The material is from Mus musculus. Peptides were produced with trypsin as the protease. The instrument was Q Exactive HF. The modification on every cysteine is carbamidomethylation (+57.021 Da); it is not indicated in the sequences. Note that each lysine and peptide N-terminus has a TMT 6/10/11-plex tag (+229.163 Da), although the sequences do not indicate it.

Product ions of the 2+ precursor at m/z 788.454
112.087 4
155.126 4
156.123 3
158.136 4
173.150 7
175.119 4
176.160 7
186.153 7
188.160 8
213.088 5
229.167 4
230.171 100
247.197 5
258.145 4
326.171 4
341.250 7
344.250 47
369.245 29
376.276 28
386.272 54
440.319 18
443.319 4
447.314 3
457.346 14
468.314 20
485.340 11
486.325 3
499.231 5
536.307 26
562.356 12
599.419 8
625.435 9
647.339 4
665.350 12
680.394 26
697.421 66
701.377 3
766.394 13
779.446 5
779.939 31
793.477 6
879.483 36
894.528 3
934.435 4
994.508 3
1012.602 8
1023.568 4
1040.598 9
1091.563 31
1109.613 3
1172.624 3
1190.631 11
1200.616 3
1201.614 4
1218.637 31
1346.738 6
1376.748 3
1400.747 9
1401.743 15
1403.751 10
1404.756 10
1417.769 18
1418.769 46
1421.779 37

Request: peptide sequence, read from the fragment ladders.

Precursor (2+) at m/z 788.454: neutral mass 1574.893 Da.

Start at 19.018 (water plus a proton) and follow the y series from the C-terminus:
y1 376.276: +357.258 = K(+229.16)
y2 536.307: +160.031 = C(+57.02)
y3 665.350: +129.043 = E
y4 766.394: +101.044 = T
y5 879.483: +113.089 = L/I
y6 994.508: +115.025 = D
y7 1091.563: +97.055 = P
y8 1190.631: +99.068 = V
Remainder from the last y ion to MH+: 385.27 = R with the terminal +229.16

The b-ion series, read from the N-terminus, with a start of 1.007 (one proton):
b1 386.272: +385.265 = R with the terminal +229.16
b2 485.340: +99.068 = V
b4 697.421: +212.081 = possibly D + P (order not shown)
b ion 1040.598: +343.177 = residues left unassigned
b ion 1200.616: +160.018 = C(+57.02)
What remains between the final b ion and the whole peptide (MH+, less water)? 357.27 = K(+229.16)

The peptide that matches is RVPDITECK, with a calculated mass of 1574.886 Da. Telling L from I takes more than these masses.

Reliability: 99%
Ion assignments: 112.087 [immonium R-NH3], 213.088 [int(PD)], 230.171 [intact tag], 326.171 [int(PDI)], 376.276 [y1], 386.272 [b1], 457.346 [a2], 468.314 [b2-NH3], 485.340 [b2], 536.307 [y2], 647.339 [y3-H2O], 665.350 [y3], 680.394 [b4-NH3], 697.421 [b4], 766.394 [y4], 779.446 [p-H2O++], 779.939 [p-NH3++], 793.477 [b5-NH3], 879.483 [y5], 894.528 [b6-NH3], 994.508 [y6], 1012.602 [a7], 1023.568 [b7-NH3], 1040.598 [b7], 1091.563 [y7], 1172.624 [y8-H2O], 1190.631 [y8], 1200.616 [b8], 1201.614 [b8 13C]